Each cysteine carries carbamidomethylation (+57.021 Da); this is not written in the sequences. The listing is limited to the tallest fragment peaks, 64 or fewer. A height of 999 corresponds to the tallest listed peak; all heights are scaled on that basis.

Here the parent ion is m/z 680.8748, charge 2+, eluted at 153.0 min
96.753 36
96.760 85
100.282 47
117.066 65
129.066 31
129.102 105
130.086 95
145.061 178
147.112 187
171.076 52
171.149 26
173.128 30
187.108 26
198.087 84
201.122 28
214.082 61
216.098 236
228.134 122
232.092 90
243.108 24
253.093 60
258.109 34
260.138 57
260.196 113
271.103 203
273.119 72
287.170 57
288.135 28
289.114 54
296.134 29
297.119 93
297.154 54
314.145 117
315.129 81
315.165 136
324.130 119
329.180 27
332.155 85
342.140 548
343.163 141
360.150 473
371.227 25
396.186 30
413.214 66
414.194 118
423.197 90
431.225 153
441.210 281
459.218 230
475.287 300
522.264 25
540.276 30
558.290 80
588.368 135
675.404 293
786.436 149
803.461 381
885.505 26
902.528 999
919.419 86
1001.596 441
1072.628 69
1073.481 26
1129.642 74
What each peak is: a2 at 117.066, int. GA at 129.066, y1-H2O at 129.102, y1-NH3 at 130.086, b2 at 145.061, y1 at 147.112, int. SI-CO at 173.128, int. QS-H2O at 198.087, int. SI at 201.122, b3-H2O at 214.082, int. QS at 216.098, int. VQ at 228.134, b3 at 232.092, y2 at 260.196, b4-H2O at 271.103, int. GSGA at 273.119, b4 at 289.114, int. VQS-H2O at 297.154, int. VQS at 315.165, int. QSI at 329.180, a5 at 332.155, b5-H2O at 342.140, b5 at 360.150, y3-NH3 at 371.227, a6 at 431.225, b6-H2O at 441.210, b6 at 459.218, y4 at 475.287, b7-H2O at 540.276, b7 at 558.290, y5 at 588.368, y6 at 675.404, y7-NH3 at 786.436, y7 at 803.461, y8-NH3 at 885.505, y8 at 902.528, y9 at 1001.596, y10 at 1072.628, y11 at 1129.642
Sequence: SGSGAVVQSISQLK (confidence 0.99)
Mods: none | Chemical formula: C57H101N17O21 | Error: -0.5 ppm | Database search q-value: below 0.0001 | Protein: Gamma-glutamyltransferase (TRIADDRAFT_59244, B3S594) | Protein positions: 546-559 | Neutral mass: 1359.735 Da

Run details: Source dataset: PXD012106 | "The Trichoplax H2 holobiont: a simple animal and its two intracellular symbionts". Sampled organism(s): Trichoplax sp. H2. Experimental condition: material: whole animals. The proteins underwent trypsin digestion. Note that the data were acquired on Q Exactive with HCD fragmentation.